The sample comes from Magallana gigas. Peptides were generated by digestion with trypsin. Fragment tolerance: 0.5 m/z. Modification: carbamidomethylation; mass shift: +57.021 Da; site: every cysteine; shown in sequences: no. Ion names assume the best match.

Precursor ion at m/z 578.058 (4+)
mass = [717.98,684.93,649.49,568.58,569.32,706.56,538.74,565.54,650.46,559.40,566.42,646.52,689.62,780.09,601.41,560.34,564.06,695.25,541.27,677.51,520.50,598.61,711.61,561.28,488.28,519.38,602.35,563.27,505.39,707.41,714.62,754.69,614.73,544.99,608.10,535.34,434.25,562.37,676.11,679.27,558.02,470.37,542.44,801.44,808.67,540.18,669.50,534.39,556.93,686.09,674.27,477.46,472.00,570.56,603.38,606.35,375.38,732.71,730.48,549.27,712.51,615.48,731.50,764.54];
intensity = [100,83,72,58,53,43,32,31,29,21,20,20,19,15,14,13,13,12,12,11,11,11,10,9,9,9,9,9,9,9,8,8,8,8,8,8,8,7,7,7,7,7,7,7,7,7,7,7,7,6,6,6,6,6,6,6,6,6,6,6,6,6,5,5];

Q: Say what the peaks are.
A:
375.38 → y3
601.41 → y5
730.48 → y6
801.44 → y7
614.73 → y11++
714.62 → y13++
684.93 → y18+++
717.98 → y19+++
541.27 → b10++
488.28 → y4 or b5

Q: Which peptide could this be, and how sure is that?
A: {"GTVDDEHKQAALDKAELLLSR": 0.99}

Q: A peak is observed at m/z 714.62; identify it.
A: Ion: y13++. m/z: 714.62. Corresponds to the last 13 residues (QAALDKAELLLSR), charge 2+.

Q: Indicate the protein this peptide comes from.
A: Programmed cell death protein 4 (PDCD4, A0A893CGW6), residues 263 to 283; it is shared, with other genes numbering 3.

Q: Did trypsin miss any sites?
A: Yes; the enzyme missed 2, after K8 and K14.